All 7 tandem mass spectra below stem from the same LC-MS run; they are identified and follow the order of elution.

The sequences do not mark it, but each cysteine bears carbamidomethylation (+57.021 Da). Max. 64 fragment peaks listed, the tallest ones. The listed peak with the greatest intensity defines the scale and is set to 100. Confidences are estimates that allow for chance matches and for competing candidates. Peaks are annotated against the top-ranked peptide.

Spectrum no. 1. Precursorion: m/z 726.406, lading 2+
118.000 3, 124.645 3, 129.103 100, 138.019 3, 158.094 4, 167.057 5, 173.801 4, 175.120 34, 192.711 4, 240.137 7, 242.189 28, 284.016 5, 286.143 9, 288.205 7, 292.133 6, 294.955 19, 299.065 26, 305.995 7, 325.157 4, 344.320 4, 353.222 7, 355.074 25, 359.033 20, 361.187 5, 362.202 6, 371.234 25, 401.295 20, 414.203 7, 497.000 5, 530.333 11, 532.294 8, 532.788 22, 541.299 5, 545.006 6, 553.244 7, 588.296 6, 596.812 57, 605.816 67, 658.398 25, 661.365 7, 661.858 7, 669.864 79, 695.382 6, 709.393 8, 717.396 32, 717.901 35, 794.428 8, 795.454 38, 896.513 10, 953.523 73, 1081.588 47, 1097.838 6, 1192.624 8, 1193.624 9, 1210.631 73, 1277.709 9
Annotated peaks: {"y1": 175.12, "y2": 288.21, "y3": 401.30, "y4": 530.33, "y5": 658.40, "y6": 795.45, "y7": 896.51, "y8": 953.52, "y9": 1081.59, "y9++": 541.30, "y10": 1210.63, "y10++": 605.82, "y11++": 669.86, "b2": 242.19, "b3": 371.23, "b7": 794.43, "b11": 1277.71, "y1-NH3": 158.09, "y9-H2O++": 532.29, "y9-NH3++": 532.79, "y10-H2O": 1192.62, "y10-NH3": 1193.62, "y10-H2O++": 596.81, "y11-NH3++": 661.37, "b3-H2O": 353.22, "precursor-H2O++": 717.40, "precursor-NH3++": 717.90}
Interpretation: IKEQGTHQELLR
Reliability: 99%
Next best: none found
Modifications: none
Elemental formula: C62H106N20O20
Calculated mass: 1450.7892 Da
Matched intensity: 70%
Bonds covered: 11 of 11

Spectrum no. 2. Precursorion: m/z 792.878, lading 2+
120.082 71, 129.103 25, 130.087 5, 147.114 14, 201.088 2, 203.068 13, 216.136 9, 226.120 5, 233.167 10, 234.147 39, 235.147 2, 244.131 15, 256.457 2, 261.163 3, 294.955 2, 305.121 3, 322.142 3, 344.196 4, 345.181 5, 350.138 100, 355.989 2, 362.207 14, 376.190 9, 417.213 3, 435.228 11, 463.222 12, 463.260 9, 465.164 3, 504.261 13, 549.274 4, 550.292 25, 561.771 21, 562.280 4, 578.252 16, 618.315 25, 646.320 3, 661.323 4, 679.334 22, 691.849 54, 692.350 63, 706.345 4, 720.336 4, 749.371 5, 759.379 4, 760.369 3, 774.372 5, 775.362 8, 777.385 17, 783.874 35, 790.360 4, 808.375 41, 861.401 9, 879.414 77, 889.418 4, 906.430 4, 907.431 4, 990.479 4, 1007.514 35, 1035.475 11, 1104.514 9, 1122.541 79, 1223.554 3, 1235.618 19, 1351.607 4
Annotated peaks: {"y1": 147.11, "y2": 234.15, "y3": 362.21, "y4": 463.26, "y5": 550.29, "y6": 679.33, "y7": 808.38, "y8": 879.41, "y9": 1007.51, "y9++": 504.26, "y10": 1122.54, "y10++": 561.77, "y11": 1235.62, "y11++": 618.32, "y12++": 691.85, "y13++": 749.37, "b2": 203.07, "b3": 350.14, "b4": 463.22, "b5": 578.25, "b6": 706.35, "b7": 777.39, "b8": 906.43, "b9": 1035.48, "b11": 1223.55, "b12": 1351.61, "y1-H2O": 129.10, "y1-NH3": 130.09, "y2-H2O": 216.14, "y3-H2O": 344.20, "y3-NH3": 345.18, "y6-H2O": 661.32, "y7-H2O": 790.36, "y8-H2O": 861.40, "y9-NH3": 990.48, "y10-H2O": 1104.51, "b7-H2O": 759.38, "a3": 322.14, "a4": 435.23, "precursor-H2O++": 783.87, "int. AE": 201.09, "int. FI-CO": 233.17, "int. DK": 244.13, "int. FI": 261.16, "int. DFI": 376.19, "Imm-F": 120.08, "y12++ iso1": 692.35, "b8 iso1": 907.43}
Interpretation: SDFIDKAEESTQSK
Reliability: 99%
Next best: none found
Modifications: none
Elemental formula: C66H105N17O28
Calculated mass: 1583.7315 Da
Matched intensity: 95%
Bonds covered: 13 of 13

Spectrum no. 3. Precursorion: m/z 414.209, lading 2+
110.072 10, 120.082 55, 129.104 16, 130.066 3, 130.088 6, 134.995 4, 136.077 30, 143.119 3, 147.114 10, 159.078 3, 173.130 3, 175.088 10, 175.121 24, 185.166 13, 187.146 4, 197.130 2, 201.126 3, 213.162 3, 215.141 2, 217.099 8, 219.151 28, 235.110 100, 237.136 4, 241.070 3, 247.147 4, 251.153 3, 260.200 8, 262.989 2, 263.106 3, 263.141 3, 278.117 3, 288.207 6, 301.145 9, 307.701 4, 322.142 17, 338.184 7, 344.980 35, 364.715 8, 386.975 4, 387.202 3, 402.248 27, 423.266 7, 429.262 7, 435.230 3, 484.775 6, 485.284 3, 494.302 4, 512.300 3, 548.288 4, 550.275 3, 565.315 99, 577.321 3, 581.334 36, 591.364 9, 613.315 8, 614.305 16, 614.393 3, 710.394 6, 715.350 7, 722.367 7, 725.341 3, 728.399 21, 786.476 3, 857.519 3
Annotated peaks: {"y1": 175.12, "y2": 288.21, "y3": 402.25, "y4": 565.32, "b2": 263.11, "y4-NH3": 548.29, "a2": 235.11, "Imm-Y": 136.08}
Interpretation: (ac)-GYYNLR
Reliability: 90%
Next best: none found
Modifications: acetylation on the N-terminus
Elemental formula: C38H54N10O11
Calculated mass: 826.3974 Da
Matched intensity: 39%
Bonds covered: 4 of 5

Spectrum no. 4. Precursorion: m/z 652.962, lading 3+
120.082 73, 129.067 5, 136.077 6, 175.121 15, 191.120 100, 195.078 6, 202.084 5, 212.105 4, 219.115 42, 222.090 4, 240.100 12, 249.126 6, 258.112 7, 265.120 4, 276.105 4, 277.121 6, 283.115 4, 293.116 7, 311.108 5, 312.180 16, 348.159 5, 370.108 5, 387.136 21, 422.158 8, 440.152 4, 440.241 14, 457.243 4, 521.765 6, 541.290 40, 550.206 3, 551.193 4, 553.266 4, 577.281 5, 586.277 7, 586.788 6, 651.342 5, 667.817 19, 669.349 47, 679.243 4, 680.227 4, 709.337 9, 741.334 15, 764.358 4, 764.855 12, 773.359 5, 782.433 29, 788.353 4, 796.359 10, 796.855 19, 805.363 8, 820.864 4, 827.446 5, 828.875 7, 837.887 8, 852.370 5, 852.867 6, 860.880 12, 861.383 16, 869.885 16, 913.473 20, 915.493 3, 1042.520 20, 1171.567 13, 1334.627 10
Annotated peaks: {"y1": 175.12, "y2": 312.18, "y3": 440.24, "y4": 541.29, "y5": 669.35, "y6": 782.43, "y7": 913.47, "y7++": 457.24, "y8": 1042.52, "y8++": 521.77, "y9": 1171.57, "y10": 1334.63, "y10++": 667.82, "y11++": 741.33, "y12++": 805.36, "y13++": 869.89, "b2": 219.12, "b3": 348.16, "y5-H2O": 651.34, "y9-H2O++": 577.28, "y11-CH4SO++": 709.34, "y12-H2O++": 796.36, "y12-NH3++": 796.86, "y13-CH4SO++": 837.89, "y13-H2O++": 860.88, "y13-NH3++": 861.38, "a2": 191.12, "int. EQ-H2O": 240.10, "int. FE-CO": 249.13, "int. EQ": 258.11, "int. YE-CO": 265.12, "int. QM(ox)": 276.11, "int. FE": 277.12, "int. M(ox)Y-CO": 283.12, "int. YE": 293.12, "int. M(ox)Y": 311.11, "int. YEE": 422.16, "int. M(ox)YE": 440.15, "Imm-F": 120.08, "Imm-Y": 136.08}
Interpretation: AFEQM(ox)YEEMLQTQHR
Reliability: 99%
Next best: none found
Modifications: oxidation on M5
Elemental formula: C83H125N23O28S2
Calculated mass: 1955.8506 Da
Matched intensity: 83%
Bonds covered: 13 of 14

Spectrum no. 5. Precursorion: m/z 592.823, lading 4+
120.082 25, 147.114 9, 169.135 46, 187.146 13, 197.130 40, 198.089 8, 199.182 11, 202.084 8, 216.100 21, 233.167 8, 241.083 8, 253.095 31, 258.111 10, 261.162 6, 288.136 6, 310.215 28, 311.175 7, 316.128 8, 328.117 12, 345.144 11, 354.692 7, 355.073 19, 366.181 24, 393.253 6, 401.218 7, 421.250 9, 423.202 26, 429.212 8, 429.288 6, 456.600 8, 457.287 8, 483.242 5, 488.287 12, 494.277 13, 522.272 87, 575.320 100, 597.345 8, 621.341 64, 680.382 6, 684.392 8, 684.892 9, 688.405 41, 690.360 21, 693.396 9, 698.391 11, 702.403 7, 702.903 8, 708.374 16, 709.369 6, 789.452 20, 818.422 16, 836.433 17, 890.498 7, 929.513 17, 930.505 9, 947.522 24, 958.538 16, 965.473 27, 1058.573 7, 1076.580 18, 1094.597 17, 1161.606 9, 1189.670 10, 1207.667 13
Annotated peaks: {"y1": 147.11, "y4": 488.29, "y5": 575.32, "y6": 688.41, "y7": 789.45, "y8": 890.50, "y9": 947.52, "y10": 1094.60, "y11": 1207.67, "y13++": 702.40, "b2": 253.10, "b3": 366.18, "b4": 423.20, "b5": 522.27, "b6": 621.34, "b6++": 311.18, "b7": 708.37, "b7++": 354.69, "b8": 836.43, "b9": 965.47, "b9++": 483.24, "b11": 1161.61, "y9-H2O": 929.51, "y9-NH3": 930.51, "y10-H2O": 1076.58, "y11-H2O": 1189.67, "y13-H2O++": 693.40, "b7-H2O": 690.36, "b8-H2O": 818.42, "a5": 494.28, "a7": 680.38, "int. PV-CO": 169.14, "int. PV": 197.13, "int. SQ-H2O": 198.09, "int. SN": 202.08, "int. SQ": 216.10, "int. LF-CO": 233.17, "int. QE": 258.11, "int. LF": 261.16, "int. PVL": 310.22, "int. SNN": 316.13, "int. SQE": 345.14, "int. ISNN": 429.21, "int. PVLF": 457.29, "Imm-F": 120.08, "y13++ iso1": 702.90}
Interpretation: DHIGVVSQEPVLFGTTISNNIK
Reliability: 99%
Next best: none found
Modifications: none
Elemental formula: C105H170N28O34
Calculated mass: 2367.2434 Da
Matched intensity: 85%
Bonds covered: 17 of 21

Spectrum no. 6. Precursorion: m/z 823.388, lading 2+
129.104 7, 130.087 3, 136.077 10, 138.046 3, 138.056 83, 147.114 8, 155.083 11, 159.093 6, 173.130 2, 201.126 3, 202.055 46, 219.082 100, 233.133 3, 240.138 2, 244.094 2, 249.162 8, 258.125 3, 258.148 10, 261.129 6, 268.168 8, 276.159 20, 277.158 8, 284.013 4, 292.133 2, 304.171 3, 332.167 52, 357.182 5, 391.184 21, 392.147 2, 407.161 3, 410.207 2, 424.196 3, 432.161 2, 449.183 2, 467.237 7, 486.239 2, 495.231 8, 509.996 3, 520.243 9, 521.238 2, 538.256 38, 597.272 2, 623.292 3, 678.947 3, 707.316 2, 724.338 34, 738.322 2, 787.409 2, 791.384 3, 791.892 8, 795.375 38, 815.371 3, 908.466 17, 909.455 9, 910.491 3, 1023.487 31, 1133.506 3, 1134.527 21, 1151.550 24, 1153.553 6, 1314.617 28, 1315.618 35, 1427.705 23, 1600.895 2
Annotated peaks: {"y1": 147.11, "y2": 276.16, "y3": 391.18, "y4": 538.26, "y5": 724.34, "y6": 795.38, "y7": 908.47, "y8": 1023.49, "y9": 1151.55, "y10": 1314.62, "y11": 1427.71, "b2": 219.08, "b3": 332.17, "b4": 495.23, "b5": 623.29, "b6": 738.32, "y1-H2O": 129.10, "y1-NH3": 130.09, "y2-H2O": 258.15, "y4-H2O": 520.24, "y5-NH3": 707.32, "y9-NH3": 1134.53, "b2-CH4SO": 155.08, "b3-CH4SO": 268.17, "b7-CH4SO": 787.41, "a3": 304.17, "a4": 467.24, "int. M(ox)L-CO": 233.13, "int. QD": 244.09, "int. LY-CO": 249.16, "int. AW": 258.13, "int. M(ox)L": 261.13, "int. LY": 277.16, "int. YQ": 292.13, "int. QDI": 357.18, "int. FDE": 392.15, "int. YQD": 407.16, "int. M(ox)LY": 424.20, "int. WFD": 449.18, "int. DIAW": 486.24, "Imm-Y": 136.08, "Imm-W": 159.09, "y10 iso1": 1315.62}
Interpretation: AM(ox)LYQDIAWFDEK
Reliability: 99%
Next best: none found
Modifications: oxidation on M2
Elemental formula: C76H108N16O23S
Calculated mass: 1644.7494 Da
Matched intensity: 77%
Bonds covered: 11 of 12

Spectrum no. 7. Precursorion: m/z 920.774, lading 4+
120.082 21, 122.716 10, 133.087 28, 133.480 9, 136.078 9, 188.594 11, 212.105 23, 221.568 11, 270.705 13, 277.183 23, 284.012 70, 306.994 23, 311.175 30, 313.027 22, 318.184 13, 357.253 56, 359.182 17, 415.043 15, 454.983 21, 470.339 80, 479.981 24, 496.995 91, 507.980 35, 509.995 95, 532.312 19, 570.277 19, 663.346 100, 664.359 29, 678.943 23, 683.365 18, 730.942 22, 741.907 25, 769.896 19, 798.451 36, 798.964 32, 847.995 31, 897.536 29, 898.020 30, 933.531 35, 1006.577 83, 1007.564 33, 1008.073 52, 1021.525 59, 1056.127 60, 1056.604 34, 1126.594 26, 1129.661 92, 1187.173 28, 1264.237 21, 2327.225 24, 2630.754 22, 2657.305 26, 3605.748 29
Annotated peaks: {"y3": 357.25, "y4": 470.34, "y12++": 741.91, "y13++": 798.45, "y14++": 848.00, "y15++": 897.54, "y17++": 1006.58, "y18++": 1056.13, "y19++": 1129.66, "b6-NH3": 663.35, "b9-NH3": 1021.53, "int. VFA": 318.18, "int. PNLMN": 570.28, "int. PNLMNL": 683.37, "Imm-F": 120.08, "Imm-Y": 136.08}
Interpretation: QNLPNLMNLIATVFVFAVVIYFQGFRVDLPIK
Reliability: 90%
Next best: none found
Modifications: none
Elemental formula: C177H275N41O42S
Calculated mass: 3679.0364 Da
Matched intensity: 41%
Bonds covered: 9 of 31

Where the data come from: Source organism: Homo sapiens. Protease used: trypsin. Fragmented by HCD.